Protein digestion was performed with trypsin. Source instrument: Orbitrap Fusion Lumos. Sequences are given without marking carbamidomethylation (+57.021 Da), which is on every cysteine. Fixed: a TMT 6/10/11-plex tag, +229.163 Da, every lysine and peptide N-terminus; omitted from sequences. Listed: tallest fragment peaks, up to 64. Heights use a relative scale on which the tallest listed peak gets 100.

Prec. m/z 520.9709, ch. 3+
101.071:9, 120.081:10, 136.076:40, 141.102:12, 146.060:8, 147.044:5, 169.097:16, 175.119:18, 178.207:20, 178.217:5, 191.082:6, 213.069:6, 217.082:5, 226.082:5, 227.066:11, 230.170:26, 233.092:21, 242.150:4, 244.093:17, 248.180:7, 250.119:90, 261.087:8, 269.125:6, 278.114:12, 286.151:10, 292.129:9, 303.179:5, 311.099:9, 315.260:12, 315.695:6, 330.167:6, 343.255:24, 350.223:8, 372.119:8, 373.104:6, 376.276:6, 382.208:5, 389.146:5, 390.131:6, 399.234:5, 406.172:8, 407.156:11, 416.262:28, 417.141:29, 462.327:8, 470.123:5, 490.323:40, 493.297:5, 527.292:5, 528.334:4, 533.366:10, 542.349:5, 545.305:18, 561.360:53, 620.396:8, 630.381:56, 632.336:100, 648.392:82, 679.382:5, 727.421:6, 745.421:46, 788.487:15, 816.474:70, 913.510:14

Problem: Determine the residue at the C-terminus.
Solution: Arginine (R).

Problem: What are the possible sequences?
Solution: LFASPAISQ[+0.9840]LQR (confidence 0.99)

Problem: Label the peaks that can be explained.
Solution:
imm. Q	101.071
imm. F	120.081
internal-PA-CO	141.102
internal-PA	169.097
y(1)	175.119
internal-SQ[+0.9840]	217.082
tag ion	230.170
internal-LQ	242.150
y(2)-NH3	286.151
y(2)	303.179
a(1)	315.260
internal-ISQ[+0.9840]	330.167
b(1)	343.255
y(3)-NH3	399.234
y(3)	416.262
a(2)	462.327
b(2)	490.323
y(10)-H2O²⁺	527.292
a(3)	533.366
y(4)	545.305
b(3)	561.360
a(4)	620.396
b(4)-H2O	630.381
y(5)	632.336
b(4)	648.392
y(6)	745.421
y(8)	913.510

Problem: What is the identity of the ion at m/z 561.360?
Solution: m/z 561.360 is identified as b(3), representing the first 3 residues (LFA), charge 1+.

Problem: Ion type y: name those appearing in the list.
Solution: y1, y2, y3, y4, y5, y6 and y8.